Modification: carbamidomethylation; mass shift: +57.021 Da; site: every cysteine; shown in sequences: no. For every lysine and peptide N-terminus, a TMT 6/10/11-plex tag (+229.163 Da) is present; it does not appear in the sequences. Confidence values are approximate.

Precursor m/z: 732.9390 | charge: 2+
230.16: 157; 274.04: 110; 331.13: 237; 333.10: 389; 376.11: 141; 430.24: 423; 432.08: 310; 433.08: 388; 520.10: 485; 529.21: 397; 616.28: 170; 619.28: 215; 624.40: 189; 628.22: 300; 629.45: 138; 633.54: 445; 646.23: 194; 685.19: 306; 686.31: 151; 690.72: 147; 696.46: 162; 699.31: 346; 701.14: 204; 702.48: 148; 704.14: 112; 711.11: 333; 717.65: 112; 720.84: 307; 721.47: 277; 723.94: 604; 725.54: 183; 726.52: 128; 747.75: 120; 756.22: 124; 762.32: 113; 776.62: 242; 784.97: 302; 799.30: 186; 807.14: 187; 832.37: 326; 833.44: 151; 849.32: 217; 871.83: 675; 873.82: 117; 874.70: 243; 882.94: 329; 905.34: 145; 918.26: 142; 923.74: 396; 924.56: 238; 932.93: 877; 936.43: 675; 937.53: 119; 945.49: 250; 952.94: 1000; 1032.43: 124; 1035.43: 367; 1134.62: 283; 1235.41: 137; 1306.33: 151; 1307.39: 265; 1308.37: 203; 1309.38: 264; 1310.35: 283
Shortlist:
1. TVVSSEISGK, 99%
Modified residues: only the fixed ones; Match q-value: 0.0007; Protein match: Phosphatidylinositol 4,5-bisphosphate 3-kinase catalytic subunit beta isoform (Pik3cb, Q8BTI9); Location: 361-370; Precursor neutral mass: 1463.863 Da; Residues whose order the peaks leave open: none
Annotation: 331.13 = b_1 | 376.11 = y_1 | 430.24 = b_2 | 433.08 = y_2 | 520.10 = y_3 | 529.21 = b_3 | 616.28 = b_4 | 633.54 = y_4 | 723.94 = precursor-H2O++ | 762.32 = y_5 | 832.37 = b_6 | 833.44 = b_6 isotope | 849.32 = y_6 | 936.43 = y_7 | 937.53 = y_7 isotope | 945.49 = b_7 | 1032.43 = b_8 | 1035.43 = y_8 | 1134.62 = y_9

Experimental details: Species listed for the study: Homo sapiens and Mus musculus. Experimental condition: material: hippocampus; tmt channels: Ubqln2 knockout and wild type littermates mixed; method: TMT10-plex SPS-MS3, Orbitrap Fusion; fraction: 7. Protease used: trypsin. The data were collected using CID fragmentation. Fragments were measured at unit resolution, so match them within 0.5 m/z.